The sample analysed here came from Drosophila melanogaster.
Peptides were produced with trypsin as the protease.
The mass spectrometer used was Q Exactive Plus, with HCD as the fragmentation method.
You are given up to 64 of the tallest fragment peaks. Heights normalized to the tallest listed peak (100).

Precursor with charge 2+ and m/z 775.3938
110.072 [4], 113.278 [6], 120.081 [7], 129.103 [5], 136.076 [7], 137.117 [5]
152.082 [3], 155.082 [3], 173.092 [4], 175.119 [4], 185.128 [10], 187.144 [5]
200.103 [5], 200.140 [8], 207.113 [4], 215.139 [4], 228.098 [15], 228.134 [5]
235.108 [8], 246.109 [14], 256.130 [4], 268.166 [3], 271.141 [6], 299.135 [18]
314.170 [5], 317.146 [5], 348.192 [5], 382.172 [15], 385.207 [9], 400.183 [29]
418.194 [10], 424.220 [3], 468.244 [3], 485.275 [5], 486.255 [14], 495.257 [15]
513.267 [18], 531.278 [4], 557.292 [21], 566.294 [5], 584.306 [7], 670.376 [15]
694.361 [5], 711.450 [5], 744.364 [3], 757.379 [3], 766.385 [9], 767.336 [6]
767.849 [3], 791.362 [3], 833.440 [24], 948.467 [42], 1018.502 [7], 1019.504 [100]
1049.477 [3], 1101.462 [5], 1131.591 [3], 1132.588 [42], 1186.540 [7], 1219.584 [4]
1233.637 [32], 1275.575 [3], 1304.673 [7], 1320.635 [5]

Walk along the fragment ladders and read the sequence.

The neutral mass of the precursor (m/z 775.3938, 2+) is 1548.773 Da.

Starting from water plus a proton (19.018), the y series reads from the C-terminus:
y1 185.128: +166.110 = R(+10.01)
y2 314.170: +129.042 = E
y3 385.207: +71.037 = A
y4 486.255: +101.048 = T
y5 557.292: +71.037 = A
y6 670.376: +113.084 = L/I
y7 833.440: +163.064 = Y
y8 948.467: +115.027 = D
y9 1019.504: +71.037 = A
y10 1132.588: +113.084 = L/I
y11 1233.637: +101.049 = T
y12 1304.673: +71.036 = A
From the last y ion up to MH+: 245.11 = residues not identified by this step

Series: b; read from: N-terminus; start: a proton (1.007):
b? 246.109: +245.102 = a gap consistent with M + N
b? 317.146: +71.037 = A
b? 418.194: +101.048 = T
b? 531.278: +113.084 = L/I

These singly charged ions give only part of the sequence: <gap 245.102>ATLADYLATAER(+10). L stands for leucine or isoleucine, which have the same mass.

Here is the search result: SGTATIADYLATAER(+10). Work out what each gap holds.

245.102 Da is SGT, whose residues add up to 245.101.
Its calculated mass is 1548.766 Da, and the precursor gives 1548.773.

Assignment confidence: firm
Fragment assignments:
  136.076 imm. Y
  155.082 TA-H2O internal
  173.092 TA internal
  185.128 y1+
  187.144 TI-CO internal
  215.139 TI internal
  228.098 b3-H2O+
  246.109 b3+
  299.135 b4-H2O+
  314.170 y2+
  317.146 b4+
  348.192 YLA internal
  385.207 y3+
  400.183 b5-H2O+
  418.194 b5+
  468.244 y4-H2O+
  486.255 y4+
  513.267 b6-H2O+
  531.278 b6+
  557.292 y5+
  584.306 b7-H2O+
  670.376 y6+
  694.361 y13-H2O++
  766.385 precursor-H2O++
  833.440 y7+
  948.467 y8+
  1019.504 y9+
  1132.588 y10+
  1233.637 y11+
  1304.673 y12+